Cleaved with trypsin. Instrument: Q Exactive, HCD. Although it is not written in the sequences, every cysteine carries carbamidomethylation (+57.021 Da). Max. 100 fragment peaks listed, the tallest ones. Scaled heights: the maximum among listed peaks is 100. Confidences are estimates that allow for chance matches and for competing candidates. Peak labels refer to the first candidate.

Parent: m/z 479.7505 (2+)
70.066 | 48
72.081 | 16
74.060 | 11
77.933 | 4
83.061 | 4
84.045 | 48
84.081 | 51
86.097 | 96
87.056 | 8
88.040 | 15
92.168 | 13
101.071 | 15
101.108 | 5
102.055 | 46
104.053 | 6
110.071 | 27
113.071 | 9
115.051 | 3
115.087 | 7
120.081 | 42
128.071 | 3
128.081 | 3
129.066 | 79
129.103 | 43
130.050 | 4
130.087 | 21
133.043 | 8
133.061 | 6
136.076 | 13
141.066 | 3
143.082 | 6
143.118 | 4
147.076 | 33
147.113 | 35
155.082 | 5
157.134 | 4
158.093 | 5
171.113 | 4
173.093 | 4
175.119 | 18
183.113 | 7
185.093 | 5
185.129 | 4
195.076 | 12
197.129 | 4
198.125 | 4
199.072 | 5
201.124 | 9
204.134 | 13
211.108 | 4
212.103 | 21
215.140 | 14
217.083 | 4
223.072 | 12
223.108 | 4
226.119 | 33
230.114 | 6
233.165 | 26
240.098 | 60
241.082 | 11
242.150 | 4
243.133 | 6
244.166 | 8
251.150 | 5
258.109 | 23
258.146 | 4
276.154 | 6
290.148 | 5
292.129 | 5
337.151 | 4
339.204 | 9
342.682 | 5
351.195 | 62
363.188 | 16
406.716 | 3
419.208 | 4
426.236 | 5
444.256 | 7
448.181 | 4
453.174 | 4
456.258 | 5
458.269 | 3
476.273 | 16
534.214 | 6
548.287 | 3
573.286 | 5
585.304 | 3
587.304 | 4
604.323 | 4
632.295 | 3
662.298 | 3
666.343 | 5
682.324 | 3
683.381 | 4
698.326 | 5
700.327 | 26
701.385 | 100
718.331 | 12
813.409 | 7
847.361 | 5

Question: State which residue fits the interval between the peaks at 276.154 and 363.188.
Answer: A residue mass of 87.032, that of serine (S), matches the observed gap of 87.034.

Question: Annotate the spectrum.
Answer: 147.113 -> y1 +K, 276.154 -> y2 +E, 363.188 -> y3 +S, 476.273 -> y4 +L, 701.385 -> y6 +PQ, 351.195 -> y6 2+, 258.109 -> b2 +EQ, 129.103 -> y1-H2O, 130.087 -> y1-NH3, 258.146 -> y2-H2O, 587.304 -> y5-NH3, 342.682 -> y6-NH3 2+, 406.716 -> y7-NH3 2+, 240.098 -> b2-H2O, 241.082 -> b2-NH3, 337.151 -> b3-H2O, 102.055 -> a1, 230.114 -> a2, 183.113 -> internal-LS-H2O, 198.125 -> internal-QP-CO, 199.072 -> internal-SE-H2O, 201.124 -> internal-LS, 217.083 -> internal-SE, 226.119 -> internal-QP, 242.150 -> internal-QL, 339.204 -> internal-PQL, 426.236 -> internal-PQLS, 70.066 -> imm. P, 84.045 -> imm. E-H2O, 84.081 -> imm. K-NH3, 86.097 -> imm. L/I, 101.071 -> imm. Q, 101.108 -> imm. K

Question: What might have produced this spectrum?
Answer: EQPQLSEK
Assignment confidence: very strong

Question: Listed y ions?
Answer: y1, y2, y3, y4 and y6.

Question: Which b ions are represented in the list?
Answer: b2.

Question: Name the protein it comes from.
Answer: G protein-regulated inducer of neurite outgrowth 1 (Gprin1, Q3UNH4), residues 588 to 595.